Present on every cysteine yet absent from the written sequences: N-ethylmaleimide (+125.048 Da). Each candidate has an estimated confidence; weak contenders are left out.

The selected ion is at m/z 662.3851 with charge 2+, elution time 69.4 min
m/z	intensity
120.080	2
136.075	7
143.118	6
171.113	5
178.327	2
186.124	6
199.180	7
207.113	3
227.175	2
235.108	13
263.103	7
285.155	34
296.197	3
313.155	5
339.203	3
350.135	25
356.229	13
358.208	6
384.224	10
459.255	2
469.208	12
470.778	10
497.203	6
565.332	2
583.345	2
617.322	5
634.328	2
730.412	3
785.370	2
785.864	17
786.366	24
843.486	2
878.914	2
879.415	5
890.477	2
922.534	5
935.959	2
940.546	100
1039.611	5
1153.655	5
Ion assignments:
940.546: y9
285.155: b3
356.229: a4
384.224: b4
470.778: y9^2
199.180: internal LL-CO
358.208: y3
143.118: a2
617.322: y6
171.113: b2
922.534: y9-H2O
1153.655: y11
1039.611: y10
730.412: y7
227.175: internal LL
843.486: y8
583.345: internal PLLTGT
459.255: y4
Possible sequences:
1) GLNVPLLTGTPNK (0.99)
Modified residues: none; Formula: C59H102N16O18; Calculated mass: 1322.7558 Da; Error: -0.1 ppm; Bond coverage: 8 of 12; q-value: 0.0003; Protein: Calcium-transporting ATPase (FGENESH: predicted gene_2.457, A0A0K3C9U8); Neutral mass: 1322.756 Da

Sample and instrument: Organisms in this study: Yarrowia lipolytica and Rhodotorula toruloides. The enzyme used for digestion was trypsin. Peptide fragmentation: HCD.